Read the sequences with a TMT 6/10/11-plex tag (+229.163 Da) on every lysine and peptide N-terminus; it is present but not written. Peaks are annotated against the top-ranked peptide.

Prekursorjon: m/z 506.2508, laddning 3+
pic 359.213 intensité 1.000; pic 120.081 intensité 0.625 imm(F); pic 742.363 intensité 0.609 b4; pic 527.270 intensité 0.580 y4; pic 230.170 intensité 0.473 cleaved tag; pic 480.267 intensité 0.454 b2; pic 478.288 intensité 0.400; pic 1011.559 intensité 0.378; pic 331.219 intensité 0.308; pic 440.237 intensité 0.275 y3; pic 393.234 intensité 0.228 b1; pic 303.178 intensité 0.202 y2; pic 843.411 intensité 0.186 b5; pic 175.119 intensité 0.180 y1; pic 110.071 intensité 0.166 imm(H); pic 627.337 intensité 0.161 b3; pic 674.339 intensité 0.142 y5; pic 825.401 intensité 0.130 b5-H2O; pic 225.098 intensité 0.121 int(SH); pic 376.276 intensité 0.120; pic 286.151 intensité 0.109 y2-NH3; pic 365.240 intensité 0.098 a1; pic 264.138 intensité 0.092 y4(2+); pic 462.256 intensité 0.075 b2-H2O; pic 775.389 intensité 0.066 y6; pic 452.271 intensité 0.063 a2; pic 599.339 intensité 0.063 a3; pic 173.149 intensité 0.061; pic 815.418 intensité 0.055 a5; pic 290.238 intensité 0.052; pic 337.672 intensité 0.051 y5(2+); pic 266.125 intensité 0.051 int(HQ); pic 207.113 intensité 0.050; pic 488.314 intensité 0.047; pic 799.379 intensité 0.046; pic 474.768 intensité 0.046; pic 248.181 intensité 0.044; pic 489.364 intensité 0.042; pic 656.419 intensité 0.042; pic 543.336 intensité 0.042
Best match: YSFDTFSHQR
ID confidence: very high
Calculated monoisotopic mass: 1515.7309 Da
Error: -0.2 ppm
Share of listed intensity explained: 66%
Backbone bonds with an ion: 9 of 9
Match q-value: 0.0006

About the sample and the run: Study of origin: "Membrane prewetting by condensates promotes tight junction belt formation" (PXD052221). Origin (species): Canis lupus familiaris. Sample details: strain: MDCK-II. Proteolysis: trypsin. The spectra were recorded on Orbitrap Fusion Lumos.